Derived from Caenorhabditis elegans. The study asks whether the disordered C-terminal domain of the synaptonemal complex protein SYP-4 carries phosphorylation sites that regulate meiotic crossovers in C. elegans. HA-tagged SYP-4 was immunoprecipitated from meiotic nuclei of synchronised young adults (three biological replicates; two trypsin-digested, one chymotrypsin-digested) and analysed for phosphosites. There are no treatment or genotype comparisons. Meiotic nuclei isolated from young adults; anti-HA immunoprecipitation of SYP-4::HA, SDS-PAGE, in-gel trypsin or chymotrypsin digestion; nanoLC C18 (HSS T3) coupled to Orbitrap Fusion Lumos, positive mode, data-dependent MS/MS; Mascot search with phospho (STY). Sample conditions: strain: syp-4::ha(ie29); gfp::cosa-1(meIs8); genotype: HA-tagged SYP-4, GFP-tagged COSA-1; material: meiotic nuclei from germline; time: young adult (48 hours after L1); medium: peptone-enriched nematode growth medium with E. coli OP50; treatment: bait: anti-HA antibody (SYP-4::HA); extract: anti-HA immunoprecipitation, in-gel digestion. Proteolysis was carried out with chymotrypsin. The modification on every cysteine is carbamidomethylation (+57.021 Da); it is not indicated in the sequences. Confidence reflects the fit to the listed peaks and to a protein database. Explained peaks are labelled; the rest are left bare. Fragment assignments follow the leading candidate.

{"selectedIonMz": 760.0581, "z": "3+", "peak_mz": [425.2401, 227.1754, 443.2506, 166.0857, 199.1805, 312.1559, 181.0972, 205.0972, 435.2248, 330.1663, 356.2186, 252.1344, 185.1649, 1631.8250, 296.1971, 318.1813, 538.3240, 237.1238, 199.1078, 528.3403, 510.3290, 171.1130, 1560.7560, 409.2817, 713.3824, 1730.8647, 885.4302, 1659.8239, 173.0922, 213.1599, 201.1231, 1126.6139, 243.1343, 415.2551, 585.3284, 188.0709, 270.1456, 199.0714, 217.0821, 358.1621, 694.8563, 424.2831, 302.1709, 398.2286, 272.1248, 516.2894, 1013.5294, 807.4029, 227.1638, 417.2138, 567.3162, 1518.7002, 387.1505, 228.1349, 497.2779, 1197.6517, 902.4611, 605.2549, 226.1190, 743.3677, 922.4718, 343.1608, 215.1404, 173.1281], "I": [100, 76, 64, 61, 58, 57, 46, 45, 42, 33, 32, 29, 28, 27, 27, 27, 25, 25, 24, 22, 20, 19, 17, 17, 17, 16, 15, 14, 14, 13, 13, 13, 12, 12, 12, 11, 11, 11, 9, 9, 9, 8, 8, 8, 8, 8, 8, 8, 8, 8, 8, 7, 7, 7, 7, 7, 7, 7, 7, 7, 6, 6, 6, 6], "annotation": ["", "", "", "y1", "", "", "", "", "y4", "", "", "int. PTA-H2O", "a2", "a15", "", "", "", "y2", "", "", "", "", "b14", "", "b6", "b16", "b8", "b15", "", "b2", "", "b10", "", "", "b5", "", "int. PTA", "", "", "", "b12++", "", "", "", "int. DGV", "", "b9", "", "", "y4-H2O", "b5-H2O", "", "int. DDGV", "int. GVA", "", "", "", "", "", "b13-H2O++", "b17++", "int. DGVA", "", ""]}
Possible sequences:
* VLDKEQGDKIFDDGVALPTAF (prob. 99%)
Elemental formula: C103H160N24O34 | Share of listed intensity explained: 32% | Bonds covered: 13 of 20 | Taxon: Caenorhabditis elegans | Peptide ends: one end was not made by the enzyme | Residues whose order the peaks leave open: V1-L2, D3-E5, G7-D8, F11-D12, D13-G14, P18-T19